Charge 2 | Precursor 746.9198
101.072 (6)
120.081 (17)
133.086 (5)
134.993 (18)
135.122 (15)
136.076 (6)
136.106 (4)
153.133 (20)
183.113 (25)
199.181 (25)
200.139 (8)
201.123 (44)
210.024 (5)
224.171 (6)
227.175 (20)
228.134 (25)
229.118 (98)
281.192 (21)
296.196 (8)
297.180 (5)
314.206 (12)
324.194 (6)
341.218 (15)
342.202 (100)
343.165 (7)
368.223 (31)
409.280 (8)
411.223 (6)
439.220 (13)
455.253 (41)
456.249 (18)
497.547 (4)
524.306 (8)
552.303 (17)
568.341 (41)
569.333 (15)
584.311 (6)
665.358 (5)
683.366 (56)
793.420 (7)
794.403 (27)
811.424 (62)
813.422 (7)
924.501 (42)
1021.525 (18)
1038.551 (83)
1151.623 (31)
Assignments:
  153.133 y1
  224.171 y2
  281.192 y3
  368.223 y4
  455.253 y5
  568.341 y6
  683.366 y7
  811.424 y8
  924.501 y9
  1038.551 y10
  229.118 b2
  342.202 b3
  569.333 b5
  135.122 y1-H2O
  136.106 y1-NH3
  665.358 y7-H2O
  793.420 y8-H2O
  794.403 y8-NH3
  1021.525 y10-NH3
  324.194 b3-H2O
  552.303 b5-NH3
  201.123 a2
  314.206 a3
  199.181 internal LL-CO
  200.139 internal LN-CO
  227.175 internal LL
  228.134 internal LN
  341.218 internal LLN
  456.249 internal DLLN
  101.072 Imm-Q
Candidate sequences:
1. IDLLNLQDLSSGAK(+6), firm, 99%
Theoretical neutral mass: 1491.8240 Da
Error: +0.7 ppm
Share of listed intensity explained: 83%
Bond coverage: 12 of 13
Protein match: Kinesin-like protein KIF20B (Kif20b, Q80WE4)
Residues: 957-970
Organism: Mus musculus
Neutral mass: 1491.825 Da

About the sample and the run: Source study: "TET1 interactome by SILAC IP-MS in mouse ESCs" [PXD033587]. The sample under study is from Mus musculus. Experimental condition: material: embryonic stem cells; silac mix: Tet1 FLAG IP (light) vs empty vector IP (heavy). Digested with trypsin. Instrument used: LTQ Orbitrap Velos. Fragmentation used: HCD.